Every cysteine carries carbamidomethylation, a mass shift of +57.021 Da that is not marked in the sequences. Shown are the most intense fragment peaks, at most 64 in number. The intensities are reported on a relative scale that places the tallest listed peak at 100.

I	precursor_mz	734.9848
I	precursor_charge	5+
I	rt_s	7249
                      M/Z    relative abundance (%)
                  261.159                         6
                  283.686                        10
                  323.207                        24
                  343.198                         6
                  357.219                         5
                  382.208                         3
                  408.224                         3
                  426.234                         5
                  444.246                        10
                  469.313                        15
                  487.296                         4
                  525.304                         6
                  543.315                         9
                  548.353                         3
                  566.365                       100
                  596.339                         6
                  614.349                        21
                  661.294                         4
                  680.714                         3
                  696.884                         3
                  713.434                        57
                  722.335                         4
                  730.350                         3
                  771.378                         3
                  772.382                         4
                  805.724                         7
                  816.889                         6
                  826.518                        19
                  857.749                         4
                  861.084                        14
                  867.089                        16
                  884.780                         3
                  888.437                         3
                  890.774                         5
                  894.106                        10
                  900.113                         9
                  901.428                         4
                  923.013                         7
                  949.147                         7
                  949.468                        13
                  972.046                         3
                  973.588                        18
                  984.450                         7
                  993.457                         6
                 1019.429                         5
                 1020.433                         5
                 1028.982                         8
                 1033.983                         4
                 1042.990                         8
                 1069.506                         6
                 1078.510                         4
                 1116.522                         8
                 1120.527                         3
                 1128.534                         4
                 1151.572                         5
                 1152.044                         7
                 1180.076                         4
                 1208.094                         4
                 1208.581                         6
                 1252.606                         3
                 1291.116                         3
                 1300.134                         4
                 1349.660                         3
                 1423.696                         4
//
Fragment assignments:
- y4, 469.31
- y5 +P, 566.37
- y5²⁺, 283.69
- y6 +F, 713.43
- y6²⁺, 357.22
- y7 +I, 826.52
- y8 +F, 973.59
- y8²⁺, 487.30
- y17²⁺, 923.01
- b3 +VDK, 343.20
- b4 +T, 444.25
- b5 +V, 543.32
- b6 +A, 614.35
- b15²⁺, 816.89
- b23²⁺, 1208.09
- b23³⁺, 805.72
- b25²⁺ +PS, 1300.13
- b25³⁺, 867.09
- b26²⁺ +V, 1349.66
- b26³⁺, 900.11
- b4-H2O, 426.23
- b5-H2O, 525.30
- b6-H2O, 596.34
- b11-H2O, 1128.53
- b19-H2O²⁺, 1028.98
- b25-H2O²⁺, 1291.12
- int. FI, 261.16
- int. PPK, 323.21
- int. PSTCSK, 661.29
First choice: VDKTVAPSTCSKPTCPPPELLGGPSVFIFPPKPK plus a sodium ion in place of a proton (+21.982 Da), site not determined
How sure: toss-up, 40%

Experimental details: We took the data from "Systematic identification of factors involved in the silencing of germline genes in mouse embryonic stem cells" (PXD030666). This sample is of Mus musculus origin. The study seeks factors that silence germline genes in mouse embryonic stem cells, using a genome-wide CRISPR knockout screen with a Dazl-GFP reporter. For proteomics, endogenous USP7 was immunoprecipitated from wild-type and Usp7-knockout embryonic stem cells in three independent experiments. The knockout cells serve as the negative control for identifying USP7 interactors. The sample: material: embryonic stem cells; genotype: Usp7 knockout; treatment: anti-USP7 immunoprecipitation; extract: USP7 immunoprecipitate. The proteins were cleaved with trypsin. What were the spectra measured on? Q Exactive Plus.